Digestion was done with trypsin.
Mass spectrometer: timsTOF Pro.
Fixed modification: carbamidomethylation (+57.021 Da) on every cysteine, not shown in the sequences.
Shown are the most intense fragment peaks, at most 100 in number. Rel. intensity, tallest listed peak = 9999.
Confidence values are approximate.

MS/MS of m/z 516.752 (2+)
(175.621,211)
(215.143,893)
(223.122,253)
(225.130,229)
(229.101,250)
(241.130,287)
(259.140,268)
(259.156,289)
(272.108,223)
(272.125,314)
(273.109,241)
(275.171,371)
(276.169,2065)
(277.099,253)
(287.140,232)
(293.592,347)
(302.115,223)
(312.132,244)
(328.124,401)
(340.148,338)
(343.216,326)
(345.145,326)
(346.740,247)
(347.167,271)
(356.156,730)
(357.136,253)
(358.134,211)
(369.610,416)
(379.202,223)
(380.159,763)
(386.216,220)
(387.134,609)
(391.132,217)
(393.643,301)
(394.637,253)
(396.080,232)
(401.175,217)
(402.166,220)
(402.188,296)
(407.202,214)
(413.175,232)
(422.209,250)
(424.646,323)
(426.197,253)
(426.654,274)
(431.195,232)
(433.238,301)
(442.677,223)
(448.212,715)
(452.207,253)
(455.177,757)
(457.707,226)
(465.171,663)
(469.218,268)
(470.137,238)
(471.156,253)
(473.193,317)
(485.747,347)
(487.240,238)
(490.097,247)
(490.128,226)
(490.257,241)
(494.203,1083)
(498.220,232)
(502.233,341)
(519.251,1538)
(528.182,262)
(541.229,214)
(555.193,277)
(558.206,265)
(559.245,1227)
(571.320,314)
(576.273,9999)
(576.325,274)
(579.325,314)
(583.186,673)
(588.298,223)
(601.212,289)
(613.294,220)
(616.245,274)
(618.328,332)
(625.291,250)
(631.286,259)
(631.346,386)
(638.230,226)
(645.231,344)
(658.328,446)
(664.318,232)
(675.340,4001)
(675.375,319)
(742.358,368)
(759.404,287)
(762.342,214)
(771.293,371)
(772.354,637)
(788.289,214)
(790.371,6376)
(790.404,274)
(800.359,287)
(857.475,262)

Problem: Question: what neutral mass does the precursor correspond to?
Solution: Taking the proton mass 1.00728 off the m/z and then multiplying by 2 gives 1031.489 Da.

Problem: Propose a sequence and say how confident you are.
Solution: EIDVGAGDTR 0.99

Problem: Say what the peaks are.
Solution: {"a_2": 215.14, "y_2-NH3": 259.14, "internal DVG": 272.13, "y_2": 276.17, "b_3-H2O": 340.15, "y_4-NH3": 431.20, "y_4": 448.21, "y_5-NH3": 502.23, "y_5": 519.25, "y_6-NH3": 559.25, "y_6": 576.27, "y_7": 675.34, "y_8-H2O": 772.35, "y_8": 790.37}

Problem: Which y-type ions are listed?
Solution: y2, y4, y5, y6, y7 and y8.

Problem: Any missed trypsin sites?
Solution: Count: 0.